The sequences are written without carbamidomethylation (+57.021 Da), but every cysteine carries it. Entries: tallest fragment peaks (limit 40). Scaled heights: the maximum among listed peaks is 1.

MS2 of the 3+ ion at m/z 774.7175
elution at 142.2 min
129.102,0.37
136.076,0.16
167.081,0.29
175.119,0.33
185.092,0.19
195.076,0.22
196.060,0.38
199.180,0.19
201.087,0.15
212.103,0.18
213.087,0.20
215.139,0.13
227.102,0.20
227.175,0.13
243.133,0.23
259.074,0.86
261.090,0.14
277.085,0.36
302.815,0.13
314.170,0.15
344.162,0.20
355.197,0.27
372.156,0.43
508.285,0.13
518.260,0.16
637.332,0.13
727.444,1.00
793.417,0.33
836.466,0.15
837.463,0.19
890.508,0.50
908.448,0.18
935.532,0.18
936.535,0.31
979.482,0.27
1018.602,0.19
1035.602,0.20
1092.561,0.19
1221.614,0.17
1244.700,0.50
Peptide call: EM[+15.9949]LLEAMEDPEKYPQLTIR
Certainty: good, 90%
Modified residues: oxidation on M2; Elemental formula: C101H164N24O34S2; Theoretical neutral mass: 2321.1283 Da; Explained intensity: 59%; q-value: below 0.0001; Source protein: Formate acetyltransferase (pflB, B4EV98); Residues: 714-732; Species: Proteus mirabilis; Precursor neutral mass: 2321.131 Da
Fragment assignments: [(136.076, "immonium Y"), (175.119, "y1"), (199.180, "int LL-CO"), (201.087, "int EA"), (213.087, "b2-CH4SO"), (215.139, "int LT"), (227.102, "int PE"), (227.175, "int LL"), (243.133, "int LE"), (259.074, "b2-H2O"), (261.090, "int ME"), (277.085, "b2"), (314.170, "int LEA"), (355.197, "int PEK"), (372.156, "b3-H2O"), (518.260, "int PEKY"), (727.444, "y6"), (890.508, "y7"), (1018.602, "y8"), (1244.700, "y10")]
Likely also present: GATVELADGVEGYLR [z=2] - y4 508.285, y5 637.332, y7 793.417, y8 908.448, y9 979.482, y10 1092.561, y11 1221.614

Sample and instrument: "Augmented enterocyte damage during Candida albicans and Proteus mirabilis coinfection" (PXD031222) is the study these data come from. Organisms in this study: Candida albicans and Proteus mirabilis HI4320. Experimental condition: strain: HI4320; medium: KBM cell culture medium; treatment: none (unconditioned medium); time: 5 h. Protein cleavage by trypsin. The mass spectrometer used for acquisition was Q Exactive HF.